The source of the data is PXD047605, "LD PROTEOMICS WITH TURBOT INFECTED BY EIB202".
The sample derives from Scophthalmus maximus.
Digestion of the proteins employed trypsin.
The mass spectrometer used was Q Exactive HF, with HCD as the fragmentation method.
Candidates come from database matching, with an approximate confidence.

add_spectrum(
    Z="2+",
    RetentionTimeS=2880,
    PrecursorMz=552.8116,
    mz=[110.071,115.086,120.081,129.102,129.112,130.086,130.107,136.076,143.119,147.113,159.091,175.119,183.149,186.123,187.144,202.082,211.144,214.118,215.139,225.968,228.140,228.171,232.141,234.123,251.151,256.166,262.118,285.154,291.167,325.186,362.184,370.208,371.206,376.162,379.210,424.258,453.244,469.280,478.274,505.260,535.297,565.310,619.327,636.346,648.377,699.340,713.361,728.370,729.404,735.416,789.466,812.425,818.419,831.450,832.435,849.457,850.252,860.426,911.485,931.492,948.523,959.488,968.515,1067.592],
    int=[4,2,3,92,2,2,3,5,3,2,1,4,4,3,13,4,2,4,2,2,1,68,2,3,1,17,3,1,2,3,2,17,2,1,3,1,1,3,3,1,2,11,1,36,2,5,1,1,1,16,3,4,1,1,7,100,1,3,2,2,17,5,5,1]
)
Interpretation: (cam)-VVNVASVFGR (prob. 85%)
Molecular formula: C49H81N15O14 | Calculated monoisotopic mass: 1103.6087 Da | Matched intensity: 79% | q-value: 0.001 | Order not shown by the fragments: none
Peaks accounted for: y1 (175.119); y2 (232.141); y3 (379.210); y4 (478.274); y5 (565.310); y6 (636.346); y7 (735.416); y8 (849.457); y9 (948.523); b2 (256.166); b3 (370.208); b4 (469.280); y3-NH3 (362.184); y8-H2O (831.450); y8-NH3 (832.435); y9-NH3 (931.492); a1 (129.102); a2 (228.171); int VN-CO (186.123); int VN (214.118); int NVA (285.154); imm(F) (120.081); imm(R) (129.112); a1 13C (130.107)